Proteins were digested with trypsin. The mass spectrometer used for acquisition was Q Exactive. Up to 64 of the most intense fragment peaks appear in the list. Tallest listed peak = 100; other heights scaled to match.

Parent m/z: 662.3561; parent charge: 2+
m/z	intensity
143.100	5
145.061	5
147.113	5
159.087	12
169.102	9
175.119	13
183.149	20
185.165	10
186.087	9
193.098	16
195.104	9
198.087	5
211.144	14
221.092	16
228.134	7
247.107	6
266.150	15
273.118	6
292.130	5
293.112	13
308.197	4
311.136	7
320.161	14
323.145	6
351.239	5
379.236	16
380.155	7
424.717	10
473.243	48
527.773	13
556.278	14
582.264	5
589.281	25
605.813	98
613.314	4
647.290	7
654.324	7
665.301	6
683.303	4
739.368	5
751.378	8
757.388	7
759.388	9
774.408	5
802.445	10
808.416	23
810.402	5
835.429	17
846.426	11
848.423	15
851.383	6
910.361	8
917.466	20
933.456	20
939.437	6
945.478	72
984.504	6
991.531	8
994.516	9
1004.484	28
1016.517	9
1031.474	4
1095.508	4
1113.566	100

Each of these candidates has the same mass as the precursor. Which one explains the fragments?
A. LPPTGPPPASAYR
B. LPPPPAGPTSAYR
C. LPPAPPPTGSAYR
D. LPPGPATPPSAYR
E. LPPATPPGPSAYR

Answer: C (LPPAPPPTGSAYR).

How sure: secure, 99%
Peaks accounted for: int. GS 145.061, y1 175.119, a2 183.149, b2 211.144, int. PPA 266.150, b3 308.197, a4 351.239, b4 379.236, y8^2 424.717, y9^2 473.243, y12^2 605.813, y6 654.324, y7 751.378, y8 848.423, y9 945.478, y10 1016.517, y11 1113.566
Likely co-fragmented peptide: GYVASSGLPDETK, 2+, precursor 662.32. Ions: y1 147.113, b2 221.092, b3 320.161, y5 589.281, y7 759.388, y8 846.426, y9 933.456, y10 1004.484